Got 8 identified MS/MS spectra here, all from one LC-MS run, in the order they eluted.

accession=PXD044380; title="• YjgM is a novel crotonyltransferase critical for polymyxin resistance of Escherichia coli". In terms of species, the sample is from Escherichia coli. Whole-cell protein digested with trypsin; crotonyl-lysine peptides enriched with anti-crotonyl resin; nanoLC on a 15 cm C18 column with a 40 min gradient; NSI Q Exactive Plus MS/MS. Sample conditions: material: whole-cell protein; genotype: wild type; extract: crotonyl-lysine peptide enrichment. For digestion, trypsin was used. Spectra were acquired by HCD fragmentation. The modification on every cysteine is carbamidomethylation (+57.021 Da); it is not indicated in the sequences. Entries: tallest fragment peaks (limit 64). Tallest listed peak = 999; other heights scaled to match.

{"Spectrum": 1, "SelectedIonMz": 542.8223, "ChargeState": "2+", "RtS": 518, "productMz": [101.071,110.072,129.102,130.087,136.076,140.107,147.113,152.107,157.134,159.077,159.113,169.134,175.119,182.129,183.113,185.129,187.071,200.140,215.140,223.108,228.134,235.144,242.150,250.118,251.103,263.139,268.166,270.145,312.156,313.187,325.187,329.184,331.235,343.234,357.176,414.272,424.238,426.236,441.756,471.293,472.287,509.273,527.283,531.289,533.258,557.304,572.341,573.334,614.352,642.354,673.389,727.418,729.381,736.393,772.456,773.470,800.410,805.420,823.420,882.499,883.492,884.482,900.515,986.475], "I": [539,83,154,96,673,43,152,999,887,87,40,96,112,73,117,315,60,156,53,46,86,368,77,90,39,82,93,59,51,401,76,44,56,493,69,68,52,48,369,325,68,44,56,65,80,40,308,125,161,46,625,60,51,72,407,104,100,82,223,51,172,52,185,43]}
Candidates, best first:
1) AIQVTTGAK[Crotonyl]K: 0.99
PTMs: crotonylation on K9 | Precursor error: +1.1 ppm | Taxon: Escherichia coli
Labelled peaks: 101.071 (Imm-Q), 129.102 (y1-H2O), 130.087 (y1-NH3), 147.113 (y1), 157.134 (a2), 159.077 (int(TG)), 185.129 (b2), 200.140 (int(QV-CO)), 228.134 (int(QV)), 242.150 (int(IQ)), 268.166 (int(AK[Crotonyl])), 313.187 (b3), 325.187 (int(GAK[Crotonyl])), 329.184 (int(QVT)), 343.234 (y2), 414.272 (y3), 426.236 (int(TGAK[Crotonyl])), 441.756 (y8-H2O^2+), 471.293 (y4), 572.341 (y5), 614.352 (b6), 673.389 (y6), 772.456 (y7), 882.499 (y8-H2O), 883.492 (y8-NH3), 900.515 (y8)

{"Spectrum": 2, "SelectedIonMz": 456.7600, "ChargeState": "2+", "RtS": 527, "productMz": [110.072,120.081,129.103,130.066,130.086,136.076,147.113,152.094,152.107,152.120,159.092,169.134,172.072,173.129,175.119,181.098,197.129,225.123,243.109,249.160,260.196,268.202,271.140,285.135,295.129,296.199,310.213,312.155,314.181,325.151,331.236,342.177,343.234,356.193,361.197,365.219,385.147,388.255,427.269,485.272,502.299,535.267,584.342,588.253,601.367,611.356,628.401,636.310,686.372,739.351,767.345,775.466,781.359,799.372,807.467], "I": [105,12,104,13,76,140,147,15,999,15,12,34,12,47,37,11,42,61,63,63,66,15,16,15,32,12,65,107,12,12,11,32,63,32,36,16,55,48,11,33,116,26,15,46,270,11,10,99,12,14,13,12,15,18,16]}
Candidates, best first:
1) DK[Crotonyl]VNGALK: 0.99
PTMs: crotonylation on K2 | Precursor error: -2.4 ppm | Taxon: Escherichia coli
Labelled peaks: 129.103 (y1-H2O), 130.086 (y1-NH3), 147.113 (y1), 243.109 (int(NGA)), 260.196 (y2), 271.140 (int(VNG)), 295.129 (b2-NH3), 312.155 (b2), 331.236 (y3), 342.177 (int(VNGA)), 356.193 (int(NGAL)), 388.255 (y4), 485.272 (y5-NH3), 502.299 (y5), 584.342 (y6-NH3), 601.367 (y6)

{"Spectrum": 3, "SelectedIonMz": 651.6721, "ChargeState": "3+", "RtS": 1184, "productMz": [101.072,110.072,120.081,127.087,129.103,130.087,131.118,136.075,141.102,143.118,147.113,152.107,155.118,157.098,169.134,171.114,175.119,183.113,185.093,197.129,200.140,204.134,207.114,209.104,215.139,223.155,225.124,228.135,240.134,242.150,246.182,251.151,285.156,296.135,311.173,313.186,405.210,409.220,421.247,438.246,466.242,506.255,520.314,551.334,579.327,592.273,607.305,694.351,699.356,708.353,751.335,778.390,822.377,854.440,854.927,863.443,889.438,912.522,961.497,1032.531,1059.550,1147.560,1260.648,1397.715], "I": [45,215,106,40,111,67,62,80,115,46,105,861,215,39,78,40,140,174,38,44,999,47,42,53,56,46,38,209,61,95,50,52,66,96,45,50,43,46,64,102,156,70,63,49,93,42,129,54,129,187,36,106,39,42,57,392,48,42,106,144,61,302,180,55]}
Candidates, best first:
1) NIGISAHIDAGK[Crotonyl]TTTTER: 0.99
PTMs: crotonylation on K12 | Precursor error: -0.9 ppm | Taxon: Escherichia coli
Labelled peaks: 110.072 (Imm-H), 143.118 (int(IG-CO)), 171.114 (int(IG)), 175.119 (y1), 200.140 (a2), 209.104 (int(AH)), 223.155 (int(HI-CO)), 228.135 (b2), 251.151 (int(HI)), 285.156 (b3), 296.135 (int(SAH)), 405.210 (y3), 409.220 (int(ISAH)), 506.255 (y4), 607.305 (y5), 699.356 (y12^2+), 708.353 (y6), 778.390 (y14^2+), 854.440 (y16-H2O^2+), 854.927 (y16-NH3^2+), 863.443 (y16^2+), 961.497 (y8), 1032.531 (y9), 1147.560 (y10), 1260.648 (y11), 1397.715 (y12)

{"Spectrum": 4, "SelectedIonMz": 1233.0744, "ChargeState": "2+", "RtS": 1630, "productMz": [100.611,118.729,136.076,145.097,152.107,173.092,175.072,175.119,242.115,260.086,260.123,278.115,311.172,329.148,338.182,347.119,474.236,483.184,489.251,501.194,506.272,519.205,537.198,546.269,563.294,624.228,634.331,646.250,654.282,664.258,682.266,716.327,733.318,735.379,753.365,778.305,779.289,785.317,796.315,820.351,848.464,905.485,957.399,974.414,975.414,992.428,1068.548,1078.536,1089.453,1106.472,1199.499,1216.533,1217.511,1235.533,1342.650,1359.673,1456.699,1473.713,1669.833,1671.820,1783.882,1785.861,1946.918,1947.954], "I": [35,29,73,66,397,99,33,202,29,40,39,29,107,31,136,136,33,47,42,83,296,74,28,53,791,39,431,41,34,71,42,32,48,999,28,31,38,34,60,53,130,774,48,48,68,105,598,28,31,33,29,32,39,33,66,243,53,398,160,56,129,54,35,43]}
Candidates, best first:
1) TASSGDYNK[Crotonyl]NQYYGITAGPAYR: 0.99
PTMs: crotonylation on K9 | Precursor error: +1.9 ppm | Taxon: Escherichia coli
Labelled peaks: 136.076 (Imm-Y), 145.097 (a2), 173.092 (b2), 175.072 (int(SS)), 175.119 (y1), 242.115 (b3-H2O), 260.086 (int(SGD)), 260.123 (b3), 278.115 (int(YN)), 311.172 (int(NK[Crotonyl])), 329.148 (b4-H2O), 338.182 (y2), 347.119 (int(SSGD)), 474.236 (int(YNK[Crotonyl])), 489.251 (y4-NH3), 501.194 (b6-H2O), 506.272 (y4), 519.205 (b6), 546.269 (y5-NH3), 563.294 (y5), 634.331 (y6), 664.258 (b7-H2O), 682.266 (b7), 735.379 (y7), 778.305 (b8-H2O), 779.289 (b8-NH3), 796.315 (b8), 848.464 (y8), 905.485 (y9), 974.414 (b9-H2O), 975.414 (b9-NH3), 992.428 (b9), 1068.548 (y10), 1089.453 (b10-NH3), 1106.472 (b10), 1216.533 (b11-H2O), 1217.511 (b11-NH3), 1342.650 (y12-NH3), 1359.673 (y12), 1456.699 (y13-NH3), 1473.713 (y13), 1669.833 (y14), 1783.882 (y15)

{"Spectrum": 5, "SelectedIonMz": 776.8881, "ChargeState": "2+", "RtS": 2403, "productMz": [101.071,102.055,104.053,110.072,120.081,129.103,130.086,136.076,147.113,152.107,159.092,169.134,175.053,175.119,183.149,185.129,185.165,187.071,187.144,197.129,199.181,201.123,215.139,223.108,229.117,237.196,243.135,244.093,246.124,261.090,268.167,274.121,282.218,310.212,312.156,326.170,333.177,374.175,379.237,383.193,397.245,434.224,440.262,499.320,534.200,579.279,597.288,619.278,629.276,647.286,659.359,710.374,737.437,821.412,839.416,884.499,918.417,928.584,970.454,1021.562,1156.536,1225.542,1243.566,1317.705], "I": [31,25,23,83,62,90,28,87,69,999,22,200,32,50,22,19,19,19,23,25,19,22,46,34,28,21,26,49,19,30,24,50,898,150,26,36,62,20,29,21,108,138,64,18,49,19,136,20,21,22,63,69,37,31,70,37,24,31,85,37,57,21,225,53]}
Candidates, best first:
1) K[Crotonyl]ISWMEIYTGEK: 0.99
PTMs: crotonylation on K1 | Precursor error: -1.7 ppm | Taxon: Escherichia coli
Labelled peaks: 102.055 (Imm-E), 104.053 (Imm-M), 129.103 (y1-H2O), 130.086 (y1-NH3), 136.076 (Imm-Y), 147.113 (y1), 159.092 (Imm-W), 169.134 (a1), 187.071 (int(GE)), 201.123 (int(IS)), 215.139 (int(EI-CO)), 243.135 (int(EI)), 246.124 (int(SW-CO)), 261.090 (int(ME)), 274.121 (int(SW)), 282.218 (a2), 310.212 (b2), 333.177 (y3), 374.175 (int(MEI)), 379.237 (b3-H2O), 397.245 (b3), 434.224 (y4), 534.200 (int(SWME)), 579.279 (y5-H2O), 597.288 (y5), 710.374 (y6), 821.412 (y7-H2O), 839.416 (y7), 970.454 (y8), 1156.536 (y9), 1243.566 (y10)

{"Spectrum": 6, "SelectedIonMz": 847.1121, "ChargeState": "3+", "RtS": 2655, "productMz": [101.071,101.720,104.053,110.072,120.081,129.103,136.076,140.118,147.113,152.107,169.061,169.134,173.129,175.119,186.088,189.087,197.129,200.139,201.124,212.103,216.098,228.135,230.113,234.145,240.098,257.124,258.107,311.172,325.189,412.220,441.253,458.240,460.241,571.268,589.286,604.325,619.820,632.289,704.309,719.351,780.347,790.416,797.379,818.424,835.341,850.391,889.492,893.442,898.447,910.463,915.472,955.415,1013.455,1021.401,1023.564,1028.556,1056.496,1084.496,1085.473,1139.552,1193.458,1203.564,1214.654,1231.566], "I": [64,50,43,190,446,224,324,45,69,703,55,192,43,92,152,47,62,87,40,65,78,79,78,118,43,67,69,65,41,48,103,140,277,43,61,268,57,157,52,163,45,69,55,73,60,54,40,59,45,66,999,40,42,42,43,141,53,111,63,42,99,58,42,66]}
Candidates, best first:
1) GQAETNK[Crotonyl]ILNTSSVIPVDGLCVR: 0.99
PTMs: crotonylation on K7 | Precursor error: +1.3 ppm | Taxon: Escherichia coli
Labelled peaks: 101.071 (Imm-Q), 169.061 (b2-NH3), 175.119 (y1), 186.088 (b2), 240.098 (b3-NH3), 257.124 (b3), 412.220 (int(TNK[Crotonyl])), 458.240 (y8^2+), 604.325 (y5), 619.820 (b11^2+), 719.351 (y6), 780.347 (b7-NH3), 797.379 (b7), 818.424 (y7), 893.442 (b8-NH3), 898.447 (y8-NH3), 910.463 (b8), 915.472 (y8), 1028.556 (y9), 1214.654 (y11)

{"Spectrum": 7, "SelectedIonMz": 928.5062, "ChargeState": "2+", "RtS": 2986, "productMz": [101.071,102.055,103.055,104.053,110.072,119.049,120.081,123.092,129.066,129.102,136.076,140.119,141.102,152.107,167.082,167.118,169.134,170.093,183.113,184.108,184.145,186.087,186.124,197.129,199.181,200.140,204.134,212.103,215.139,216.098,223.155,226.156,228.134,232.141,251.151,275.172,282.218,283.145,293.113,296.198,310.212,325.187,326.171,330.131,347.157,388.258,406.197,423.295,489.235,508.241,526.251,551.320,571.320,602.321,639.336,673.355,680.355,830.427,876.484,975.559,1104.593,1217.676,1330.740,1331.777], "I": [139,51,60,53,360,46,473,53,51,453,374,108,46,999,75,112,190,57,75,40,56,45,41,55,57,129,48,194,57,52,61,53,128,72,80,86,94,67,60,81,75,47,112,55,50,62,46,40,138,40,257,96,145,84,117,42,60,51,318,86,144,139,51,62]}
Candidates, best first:
1) DDVK[Crotonyl]LIEVPVEYIAGK: 0.99
PTMs: crotonylation on K4 | Precursor error: -0.0 ppm | Taxon: Escherichia coli
Labelled peaks: 102.055 (Imm-E), 129.102 (y1-H2O), 136.076 (Imm-Y), 186.124 (y2-H2O), 204.134 (y2), 275.172 (y3), 296.198 (int(VPV)), 326.171 (int(EVP)), 330.131 (b3), 388.258 (y4), 406.197 (int(EYI)), 423.295 (int(K[Crotonyl]LI)), 489.235 (int(PVEY)), 508.241 (b4-H2O), 526.251 (b4), 551.320 (y5), 602.321 (int(PVEYI)), 639.336 (b5), 673.355 (int(PVEYIA)), 680.355 (y6), 876.484 (y8), 975.559 (y9), 1104.593 (y10), 1217.676 (y11)

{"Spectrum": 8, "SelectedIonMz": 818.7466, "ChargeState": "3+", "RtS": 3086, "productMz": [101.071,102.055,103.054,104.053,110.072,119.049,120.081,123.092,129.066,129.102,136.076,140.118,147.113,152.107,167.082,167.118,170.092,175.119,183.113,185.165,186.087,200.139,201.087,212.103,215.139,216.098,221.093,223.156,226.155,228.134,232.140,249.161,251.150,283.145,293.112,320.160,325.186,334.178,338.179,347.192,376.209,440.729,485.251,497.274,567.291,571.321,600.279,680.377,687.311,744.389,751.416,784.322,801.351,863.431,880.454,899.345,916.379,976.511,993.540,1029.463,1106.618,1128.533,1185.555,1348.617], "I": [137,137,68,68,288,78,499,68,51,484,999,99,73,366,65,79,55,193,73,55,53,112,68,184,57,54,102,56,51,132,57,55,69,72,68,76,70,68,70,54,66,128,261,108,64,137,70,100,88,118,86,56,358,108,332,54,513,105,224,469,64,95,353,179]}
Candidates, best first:
1) INQQK[Crotonyl]AELLYGVIDNSDFYR: 0.99
PTMs: crotonylation on K5 | Precursor error: -1.9 ppm | Taxon: Escherichia coli
Labelled peaks: 101.071 (Imm-Q), 102.055 (Imm-E), 120.081 (Imm-F), 136.076 (Imm-Y), 175.119 (y1), 200.139 (a2), 201.087 (int(AE)), 221.093 (int(YG)), 228.134 (b2), 320.160 (int(YGV)), 325.186 (int(QK[Crotonyl])), 334.178 (int(LYG)), 338.179 (y2), 376.209 (b6^2+), 440.729 (b7^2+), 485.251 (y3), 497.274 (b8^2+), 567.291 (int(NQQK[Crotonyl])), 600.279 (y4), 680.377 (b5), 687.311 (y5), 751.416 (b6), 784.322 (y6-NH3), 801.351 (y6), 863.431 (b7-NH3), 880.454 (b7), 916.379 (y7), 976.511 (b8-NH3), 993.540 (b8), 1029.463 (y8), 1106.618 (b9), 1128.533 (y9), 1185.555 (y10), 1348.617 (y11)